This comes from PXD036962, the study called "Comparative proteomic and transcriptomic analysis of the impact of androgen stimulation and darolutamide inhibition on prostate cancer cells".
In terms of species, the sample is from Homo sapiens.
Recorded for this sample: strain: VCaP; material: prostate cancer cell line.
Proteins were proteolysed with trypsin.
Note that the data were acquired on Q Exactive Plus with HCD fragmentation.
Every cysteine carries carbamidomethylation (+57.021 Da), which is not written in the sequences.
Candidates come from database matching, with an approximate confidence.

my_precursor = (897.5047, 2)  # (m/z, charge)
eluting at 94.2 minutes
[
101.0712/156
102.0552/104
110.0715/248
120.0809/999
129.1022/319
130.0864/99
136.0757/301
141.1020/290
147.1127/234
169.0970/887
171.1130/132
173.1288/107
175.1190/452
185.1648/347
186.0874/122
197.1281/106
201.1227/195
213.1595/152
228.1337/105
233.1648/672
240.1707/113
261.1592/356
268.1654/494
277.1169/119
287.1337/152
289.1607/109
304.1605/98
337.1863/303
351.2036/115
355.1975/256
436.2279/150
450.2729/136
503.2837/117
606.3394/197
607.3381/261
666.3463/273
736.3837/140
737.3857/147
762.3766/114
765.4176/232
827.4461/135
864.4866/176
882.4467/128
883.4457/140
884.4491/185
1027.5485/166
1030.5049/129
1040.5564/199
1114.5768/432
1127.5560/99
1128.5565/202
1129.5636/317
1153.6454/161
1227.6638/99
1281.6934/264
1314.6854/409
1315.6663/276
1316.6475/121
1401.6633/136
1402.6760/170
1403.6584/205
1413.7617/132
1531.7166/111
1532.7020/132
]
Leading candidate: VIPAVSISYVVYENLK
Posterior probability: 99%
Modified residues: none | Chemical formula: C85H136N18O24 | Calculated mass: 1792.9975 Da | Mass error: -1.5 ppm | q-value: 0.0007 | From protein: Mitochondrial adenyl nucleotide antiporter SLC25A25 (SLC25A25, Q6KCM7) | Species: Homo sapiens | Precursor neutral mass: 1792.995 Da | Order not shown by the fragments: V1-I2, P3-A4, E13-L15
What each peak is: 102.0552 Imm-E | 129.1022 y1-H2O+ | 130.0864 y1-NH3+ | 136.0757 Imm-Y | 147.1127 y1+ | 185.1648 a2+ | 213.1595 b2+ | 268.1654 internal PAV | 355.1975 internal PAVS | 503.2837 y4+ | 666.3463 y5+ | 765.4176 y6+ | 864.4866 y7+ | 1027.5485 y8+ | 1114.5768 y9+ | 1227.6638 y10+ | 1314.6854 y11+ | 1413.7617 y12+